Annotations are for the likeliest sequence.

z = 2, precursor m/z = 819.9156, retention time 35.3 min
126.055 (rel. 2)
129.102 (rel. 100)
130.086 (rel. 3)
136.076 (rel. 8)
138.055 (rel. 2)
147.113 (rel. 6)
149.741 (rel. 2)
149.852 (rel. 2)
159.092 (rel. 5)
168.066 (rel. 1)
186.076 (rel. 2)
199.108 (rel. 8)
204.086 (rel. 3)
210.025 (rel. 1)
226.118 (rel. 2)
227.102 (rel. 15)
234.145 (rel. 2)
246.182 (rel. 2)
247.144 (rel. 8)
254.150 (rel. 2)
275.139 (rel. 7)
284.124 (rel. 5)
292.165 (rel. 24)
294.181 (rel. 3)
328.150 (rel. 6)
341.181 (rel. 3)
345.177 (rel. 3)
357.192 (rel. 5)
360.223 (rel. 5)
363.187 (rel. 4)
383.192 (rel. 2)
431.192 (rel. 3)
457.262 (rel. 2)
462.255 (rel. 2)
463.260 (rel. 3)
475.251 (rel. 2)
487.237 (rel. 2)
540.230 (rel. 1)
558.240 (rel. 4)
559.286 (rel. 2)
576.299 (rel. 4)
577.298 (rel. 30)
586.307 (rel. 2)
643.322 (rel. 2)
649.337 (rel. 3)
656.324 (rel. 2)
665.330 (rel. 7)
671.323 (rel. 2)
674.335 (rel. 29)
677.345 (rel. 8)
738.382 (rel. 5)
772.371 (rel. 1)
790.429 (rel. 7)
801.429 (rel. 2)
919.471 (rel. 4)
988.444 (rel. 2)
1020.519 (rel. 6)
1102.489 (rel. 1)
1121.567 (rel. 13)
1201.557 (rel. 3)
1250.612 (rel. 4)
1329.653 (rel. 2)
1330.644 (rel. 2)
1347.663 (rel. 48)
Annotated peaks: no assignments
Top candidate: unidentified
Observed mass: 1637.817 Da

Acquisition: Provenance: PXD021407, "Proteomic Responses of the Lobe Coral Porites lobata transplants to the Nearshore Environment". Sample species: Porites lobata. Digestion: trypsin. Spectra from Q Exactive, fragmentation method HCD.